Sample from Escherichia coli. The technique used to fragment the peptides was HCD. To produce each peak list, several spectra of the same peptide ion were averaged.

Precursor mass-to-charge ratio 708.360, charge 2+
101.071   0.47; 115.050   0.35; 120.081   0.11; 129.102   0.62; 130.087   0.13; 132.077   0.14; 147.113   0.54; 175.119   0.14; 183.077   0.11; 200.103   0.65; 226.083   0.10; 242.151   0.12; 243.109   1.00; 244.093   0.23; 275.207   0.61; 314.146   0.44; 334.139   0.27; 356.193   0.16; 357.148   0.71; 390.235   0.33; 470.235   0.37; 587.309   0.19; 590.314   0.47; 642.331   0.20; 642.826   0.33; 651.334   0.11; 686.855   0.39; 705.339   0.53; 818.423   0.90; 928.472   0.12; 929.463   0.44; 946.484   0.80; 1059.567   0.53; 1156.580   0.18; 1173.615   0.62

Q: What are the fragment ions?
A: 147.113 [y1 +K] | 275.207 [y2 +K] | 390.235 [y3 +D] | 590.314 [y5 +AE] | 705.339 [y6 +D] | 818.423 [y7 +L] | 946.484 [y8 +Q] | 1059.567 [y9 +L] | 1173.615 [y10 +N] | 587.309 [y10^2] | 651.334 [y11^2 +Q] | 115.050 [b1 +(+43.01)-A] | 243.109 [b2 +Q] | 357.148 [b3 +N] | 470.235 [b4 +L] | 129.102 [y1-H2O] | 130.087 [y1-NH3] | 928.472 [y8-H2O] | 929.463 [y8-NH3] | 1156.580 [y10-NH3] | 642.331 [y11-H2O^2] | 642.826 [y11-NH3^2] | 226.083 [b2-NH3] | 242.151 [int(LQ)] | 356.193 [int(QNL)] | 101.071 [Q immonium]

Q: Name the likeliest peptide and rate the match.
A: (+43.01)-AQNLQLDAEDKK (prob. 0.99)

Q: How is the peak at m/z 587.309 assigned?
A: The peak at m/z 587.309 is y10^2: the last 10 residues (NLQLDAEDKK), charge 2+.

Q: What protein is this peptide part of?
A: Methylglyoxal reductase DkgB (dkgB, P30863), residues 234 to 245.

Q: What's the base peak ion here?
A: Peak at m/z 243.109, assigned b2: the first 2 residues (AQ), charge 1+.

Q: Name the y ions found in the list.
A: y1, y2, y3, y5, y6, y7, y8, y9, y10 and y11.